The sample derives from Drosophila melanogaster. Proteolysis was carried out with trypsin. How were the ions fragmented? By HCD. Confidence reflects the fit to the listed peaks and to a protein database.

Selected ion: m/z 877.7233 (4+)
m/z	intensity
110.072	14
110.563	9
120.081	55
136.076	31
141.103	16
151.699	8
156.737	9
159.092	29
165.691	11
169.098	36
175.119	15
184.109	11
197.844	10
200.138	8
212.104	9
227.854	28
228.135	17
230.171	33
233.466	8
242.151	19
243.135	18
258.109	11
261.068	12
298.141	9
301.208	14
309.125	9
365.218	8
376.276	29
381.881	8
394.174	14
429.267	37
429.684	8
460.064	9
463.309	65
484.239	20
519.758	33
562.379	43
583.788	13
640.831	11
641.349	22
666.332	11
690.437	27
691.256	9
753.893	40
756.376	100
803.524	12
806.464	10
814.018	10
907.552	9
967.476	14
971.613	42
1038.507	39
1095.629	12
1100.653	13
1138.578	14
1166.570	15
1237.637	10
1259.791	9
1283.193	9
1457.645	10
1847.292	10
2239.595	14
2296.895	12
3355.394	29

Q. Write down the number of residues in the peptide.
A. 28 amino acid residues.

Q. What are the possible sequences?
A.
1) (tmt)-AQPDDPNAQLNLIEAAEQFIEPALQVSK(tmt), confident, 99%

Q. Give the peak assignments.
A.
m/z 120.081: Imm-F
m/z 141.103: int. PA-CO
m/z 169.098: int. PA
m/z 184.109: int. PN-CO
m/z 200.138: int. LN-CO
m/z 212.104: int. PN
m/z 228.135: int. LN
m/z 230.171: tag ion
m/z 242.151: int. QL
m/z 243.135: int. IE
m/z 258.109: int. EQ
m/z 298.141: int. EPA
m/z 301.208: b1
m/z 376.276: y1
m/z 429.267: b2
m/z 463.309: y2
m/z 562.379: y3
m/z 641.349: b4
m/z 690.437: y4
m/z 756.376: b5
m/z 803.524: y5
m/z 967.476: b7
m/z 971.613: y7
m/z 1038.507: b8
m/z 1100.653: y8
m/z 1138.578: a9
m/z 1166.570: b9

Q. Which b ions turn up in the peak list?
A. b1, b2, b4, b5, b7, b8 and b9.